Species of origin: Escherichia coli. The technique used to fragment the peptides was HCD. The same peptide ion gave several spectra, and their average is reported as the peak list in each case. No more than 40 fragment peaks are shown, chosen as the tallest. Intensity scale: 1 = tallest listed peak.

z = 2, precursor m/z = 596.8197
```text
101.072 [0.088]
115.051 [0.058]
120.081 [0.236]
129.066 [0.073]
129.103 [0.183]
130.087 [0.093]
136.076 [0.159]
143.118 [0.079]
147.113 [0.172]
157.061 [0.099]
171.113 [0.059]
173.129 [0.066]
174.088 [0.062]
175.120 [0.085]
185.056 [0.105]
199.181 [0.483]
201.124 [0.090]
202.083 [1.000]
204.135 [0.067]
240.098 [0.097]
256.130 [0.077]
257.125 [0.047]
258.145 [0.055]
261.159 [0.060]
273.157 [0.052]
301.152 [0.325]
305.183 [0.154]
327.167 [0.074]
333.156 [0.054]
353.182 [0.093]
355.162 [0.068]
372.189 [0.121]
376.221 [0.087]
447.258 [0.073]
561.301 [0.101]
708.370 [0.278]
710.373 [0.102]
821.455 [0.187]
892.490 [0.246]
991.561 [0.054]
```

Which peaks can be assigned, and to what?
- 147.113: y1
- 204.135: y2
- 305.183: y3
- 376.221: y4
- 447.258: y5
- 561.301: y6
- 708.370: y7
- 821.455: y8
- 892.490: y9
- 991.561: y10
- 202.083: b2
- 301.152: b3
- 372.189: b4
- 129.103: y1-H2O
- 130.087: y1-NH3
- 185.056: b2-NH3
- 355.162: b4-NH3
- 174.088: a2
- 273.157: a3
- 143.118: VA-CO internal
- 171.113: VA internal
- 257.125: NAA internal
- 261.159: IF internal
- 333.156: FNA internal
- 120.081: immonium F

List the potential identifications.
SNVAIFNAATGK (99%)

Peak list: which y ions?
y1, y2, y3, y4, y5, y6, y7, y8, y9 and y10.

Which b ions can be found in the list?
b2, b3 and b4.

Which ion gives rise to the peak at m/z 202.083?
Ion b2 is the peak at m/z 202.083: the first 2 residues (SN), charge 1+.